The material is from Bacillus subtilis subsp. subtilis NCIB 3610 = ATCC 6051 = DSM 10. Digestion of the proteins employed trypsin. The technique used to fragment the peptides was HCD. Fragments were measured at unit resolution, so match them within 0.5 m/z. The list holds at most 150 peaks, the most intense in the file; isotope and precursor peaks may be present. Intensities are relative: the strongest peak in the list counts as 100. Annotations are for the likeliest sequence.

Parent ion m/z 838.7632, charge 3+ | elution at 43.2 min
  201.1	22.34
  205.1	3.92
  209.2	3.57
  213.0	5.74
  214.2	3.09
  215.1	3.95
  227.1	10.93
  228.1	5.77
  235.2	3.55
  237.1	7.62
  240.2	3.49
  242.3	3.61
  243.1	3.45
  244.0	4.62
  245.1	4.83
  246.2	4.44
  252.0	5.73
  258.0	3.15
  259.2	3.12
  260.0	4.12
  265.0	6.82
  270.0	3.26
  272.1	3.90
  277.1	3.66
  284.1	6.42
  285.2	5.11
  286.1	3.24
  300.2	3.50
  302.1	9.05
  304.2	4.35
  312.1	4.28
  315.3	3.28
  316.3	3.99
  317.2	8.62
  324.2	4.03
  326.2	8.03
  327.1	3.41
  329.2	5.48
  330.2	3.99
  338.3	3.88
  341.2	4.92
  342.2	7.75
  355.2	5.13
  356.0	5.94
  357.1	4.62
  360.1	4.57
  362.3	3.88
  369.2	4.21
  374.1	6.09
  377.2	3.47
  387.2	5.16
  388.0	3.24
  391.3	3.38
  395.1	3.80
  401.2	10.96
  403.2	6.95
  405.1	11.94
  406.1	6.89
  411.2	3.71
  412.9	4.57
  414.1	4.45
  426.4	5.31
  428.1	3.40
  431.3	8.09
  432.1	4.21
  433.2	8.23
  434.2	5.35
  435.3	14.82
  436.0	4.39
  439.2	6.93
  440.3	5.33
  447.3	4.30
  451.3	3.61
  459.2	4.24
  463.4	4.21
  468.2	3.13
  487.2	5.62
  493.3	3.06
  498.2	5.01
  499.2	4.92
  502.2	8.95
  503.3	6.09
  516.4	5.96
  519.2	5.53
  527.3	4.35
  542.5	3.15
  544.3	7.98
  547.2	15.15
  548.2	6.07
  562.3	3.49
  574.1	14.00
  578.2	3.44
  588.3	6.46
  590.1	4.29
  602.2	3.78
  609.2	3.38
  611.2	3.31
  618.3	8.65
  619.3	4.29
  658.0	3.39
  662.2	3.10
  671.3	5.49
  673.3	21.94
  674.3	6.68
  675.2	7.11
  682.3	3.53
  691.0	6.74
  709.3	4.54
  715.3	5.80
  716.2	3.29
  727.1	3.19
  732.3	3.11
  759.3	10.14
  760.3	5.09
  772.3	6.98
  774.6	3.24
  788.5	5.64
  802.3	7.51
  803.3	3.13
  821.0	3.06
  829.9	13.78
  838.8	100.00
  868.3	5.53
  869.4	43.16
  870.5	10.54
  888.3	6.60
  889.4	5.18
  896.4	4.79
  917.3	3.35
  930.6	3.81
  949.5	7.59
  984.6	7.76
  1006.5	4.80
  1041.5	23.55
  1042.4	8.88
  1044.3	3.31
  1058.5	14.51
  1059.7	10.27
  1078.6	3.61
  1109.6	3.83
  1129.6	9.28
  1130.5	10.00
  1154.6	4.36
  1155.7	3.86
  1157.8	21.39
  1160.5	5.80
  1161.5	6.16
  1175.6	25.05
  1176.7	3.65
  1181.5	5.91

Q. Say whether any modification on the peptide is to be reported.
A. No modification to report.

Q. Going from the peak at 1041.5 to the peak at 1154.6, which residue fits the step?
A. Spacing 113.1 -> leucine or isoleucine (L/I), residue mass 113.1.

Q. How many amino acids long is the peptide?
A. Residue count: 24.

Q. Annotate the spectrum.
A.
y8	869.4
b23-18^2	1175.6
y10	1041.5
b2	201.1
y6	673.3
y22^2	1157.8
y8^2	435.3
y8 13C	870.5
b11	1130.5
b3	302.1
y3	317.2
y4	431.3
y5	544.3
y9	984.6
y6 13C	674.3
b3-18	284.1
y11	1154.6
y5-17	527.3
y11 13C	1155.7
y3-17	300.2

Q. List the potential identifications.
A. TVTYIEAHGTGTELGDPVEINGLK
How sure: 99%

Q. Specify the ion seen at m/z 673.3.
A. m/z 673.3 is assigned as y6, that is, the last 6 residues (EINGLK), charge 1+.

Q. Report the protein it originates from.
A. Polyketide synthase PksN (pksN, O31782), residues 2875 to 2898.

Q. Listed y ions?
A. y3, y4, y5, y6, y8, y9, y10, y11 and y22.